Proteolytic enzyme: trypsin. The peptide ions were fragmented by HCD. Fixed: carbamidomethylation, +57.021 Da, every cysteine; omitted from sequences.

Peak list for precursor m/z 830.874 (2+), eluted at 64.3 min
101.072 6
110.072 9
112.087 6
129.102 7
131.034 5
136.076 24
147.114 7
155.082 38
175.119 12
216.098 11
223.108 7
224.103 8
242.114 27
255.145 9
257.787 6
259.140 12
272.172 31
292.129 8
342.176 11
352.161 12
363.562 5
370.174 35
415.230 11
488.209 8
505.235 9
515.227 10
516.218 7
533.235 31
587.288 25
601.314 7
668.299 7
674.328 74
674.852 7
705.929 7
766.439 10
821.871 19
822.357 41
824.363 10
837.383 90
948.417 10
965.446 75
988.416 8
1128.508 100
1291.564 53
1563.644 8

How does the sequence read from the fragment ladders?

A neutral mass of 1659.733 Da follows from the precursor at m/z 830.874 with charge 2+.

Beginning at water plus a proton (19.018), read the y ions from the C-terminus:
y1 175.119: +156.101 = R
y2 272.172: +97.053 = P
y? 587.288: +315.116 = a mass that would fit E + W
y? 674.328: +87.040 = S
y? 837.383: +163.055 = Y
y? 965.446: +128.063 = Q
y? 1128.508: +163.062 = Y
y? 1291.564: +163.056 = Y
MH+ exceeds the last y ion by 369.18, corresponding to unidentified residues

b series, read from the N-terminus, beginning at a proton (1.007):
b2 155.082: +154.075 = a mass that would fit G + P
b3 242.114: +87.032 = S
b4 370.174: +128.060 = Q
b5 533.235: +163.061 = Y
b7 824.363: +291.128 = a mass that would fit Q + Y

That gives [gap 154.075]SQYYQYS[gap 315.116]PR; these steps do not settle the rest.

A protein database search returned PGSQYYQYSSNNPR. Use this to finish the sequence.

Gap 154.075 -> PG (154.074)
Gap 315.116 -> SNN (315.118)
Peptide mass: 1659.728 Da (calculated).

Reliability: secure
Fragment assignments: 175.119 [y1], 272.172 [y2], 587.288 [y5], 674.328 [y6], 837.383 [y7], 965.446 [y8], 1128.508 [y9], 1291.564 [y10], 155.082 [b2], 242.114 [b3], 370.174 [b4], 533.235 [b5], 824.363 [b7], 255.145 [y2-NH3], 948.417 [y8-NH3], 224.103 [b3-H2O], 352.161 [b4-H2O], 515.227 [b5-H2O], 516.218 [b5-NH3], 342.176 [a4], 821.871 [precursor-H2O++], 822.357 [precursor-NH3++], 216.098 [internal-SQ], 292.129 [internal-QY], 101.072 [Q immonium], 112.087 [R-NH3 immonium], 136.076 [Y immonium]